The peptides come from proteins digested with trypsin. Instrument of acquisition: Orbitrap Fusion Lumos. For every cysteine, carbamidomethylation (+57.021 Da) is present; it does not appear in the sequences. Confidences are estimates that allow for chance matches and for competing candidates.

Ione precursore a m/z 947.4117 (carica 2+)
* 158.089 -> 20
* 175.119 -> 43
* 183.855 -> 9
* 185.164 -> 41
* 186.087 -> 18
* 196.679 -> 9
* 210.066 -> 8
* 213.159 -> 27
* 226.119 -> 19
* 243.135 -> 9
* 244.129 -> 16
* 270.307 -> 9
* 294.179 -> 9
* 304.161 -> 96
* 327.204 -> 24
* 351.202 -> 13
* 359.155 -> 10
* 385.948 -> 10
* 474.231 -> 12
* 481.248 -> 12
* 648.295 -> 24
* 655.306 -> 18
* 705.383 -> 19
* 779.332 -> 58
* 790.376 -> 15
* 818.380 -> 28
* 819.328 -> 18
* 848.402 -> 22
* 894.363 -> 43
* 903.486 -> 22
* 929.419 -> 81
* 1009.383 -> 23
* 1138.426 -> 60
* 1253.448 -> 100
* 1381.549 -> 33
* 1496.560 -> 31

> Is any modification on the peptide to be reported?
No, none to report.

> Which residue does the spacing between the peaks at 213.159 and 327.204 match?
The match is asparagine (N): gap 114.045, residue mass 114.043.

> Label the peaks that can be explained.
{"y_1": 175.119, "y_2": 304.161, "y_5": 648.295, "y_6": 779.332, "y_7": 894.363, "y_8": 1009.383, "y_9": 1138.426, "y_10": 1253.448, "y_11": 1381.549, "y_12": 1496.560, "b_2": 213.159, "b_3": 327.204, "y_1-NH3": 158.089, "a_2": 185.164, "int(NA)": 186.087, "int(DK)": 244.129, "int(DKD)": 359.155}

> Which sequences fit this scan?
LVNADKDEDDMTQDER
Confidence in the match: 99%
Other candidates: none

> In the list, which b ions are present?
b2 and b3.